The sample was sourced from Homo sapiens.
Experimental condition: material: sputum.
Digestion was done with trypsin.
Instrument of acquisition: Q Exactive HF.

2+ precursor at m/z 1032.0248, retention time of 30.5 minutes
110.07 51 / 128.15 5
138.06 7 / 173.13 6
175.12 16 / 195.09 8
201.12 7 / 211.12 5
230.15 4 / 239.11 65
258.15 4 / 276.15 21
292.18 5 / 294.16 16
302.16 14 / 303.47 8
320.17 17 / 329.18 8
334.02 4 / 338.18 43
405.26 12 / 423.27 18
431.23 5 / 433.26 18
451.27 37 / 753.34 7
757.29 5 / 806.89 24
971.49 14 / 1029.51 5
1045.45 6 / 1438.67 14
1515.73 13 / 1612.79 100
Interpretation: HTVIPPLLFYEGC[Carbamidomethyl]VFDR (90%)
Modifications: carbamidomethylation on C13; Calculated monoisotopic mass: 2062.0346 Da; Precursor error: +0.2 ppm; Intensity explained: 73%; From protein: Mucin-5AC (MUC5AC, P98088); Precursor neutral mass: 2062.035 Da
Labelled peaks:
175.12 → y1
753.34 → y6
1045.45 → y8
1515.73 → y12
1612.79 → y13
806.89 → y13++
239.11 → b2
338.18 → b3
451.27 → b4
320.17 → b3-H2O
433.26 → b4-H2O
211.12 → a2
423.27 → a4
173.13 → internal TV-CO
201.12 → internal TV
110.07 → Imm-H